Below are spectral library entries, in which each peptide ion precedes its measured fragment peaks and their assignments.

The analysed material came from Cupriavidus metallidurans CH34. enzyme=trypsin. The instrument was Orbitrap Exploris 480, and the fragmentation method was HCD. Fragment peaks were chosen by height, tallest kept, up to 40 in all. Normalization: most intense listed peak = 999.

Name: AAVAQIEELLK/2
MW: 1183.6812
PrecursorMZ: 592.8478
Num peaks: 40
129.102 322 y1-H2O
130.086 206 y1-NH3
136.076 404
143.081 775 b2
143.118 370 int(AV-CO)
147.113 380 y1
159.092 120
169.097 136
171.113 320 int(AV)
183.076 95
185.128 105
197.128 414
200.103 301 int(AQ)
215.140 107 int(IE-CO)
242.150 999 b3
243.134 125 int(IE)
244.166 149
259.093 133 int(EE)
260.196 250 y2
299.172 109 int(VAQ)
310.213 145
313.188 284 b4
351.201 94
372.177 343 int(IEE)
373.278 180 y3
427.751 218 y7-H2O++
483.211 140
485.261 162 int(IEEL)
500.237 135 int(QIEE)
502.324 273 y4
571.266 171
613.332 109
631.368 435 y5
684.358 185
744.456 549 y6
854.498 121 y7-H2O
855.487 309 y7-NH3
872.511 368 y7
943.545 976 y8
1042.615 166 y9
Probability: 99%

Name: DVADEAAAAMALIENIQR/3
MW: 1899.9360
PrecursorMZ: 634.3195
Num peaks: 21
175.120 217 y1
187.107 999 a2
215.104 280 b2
286.146 104
286.540 110
301.187 192
316.114 284 int(ADE)
387.147 107
530.308 315 y4
557.744 111
595.321 195
659.346 437 y5
708.386 108
772.435 498 y6
829.486 128
885.515 322 y7
956.537 247
997.382 117
1087.597 178 y9
1158.625 163 y10
1229.672 114 y11
Probability: 99%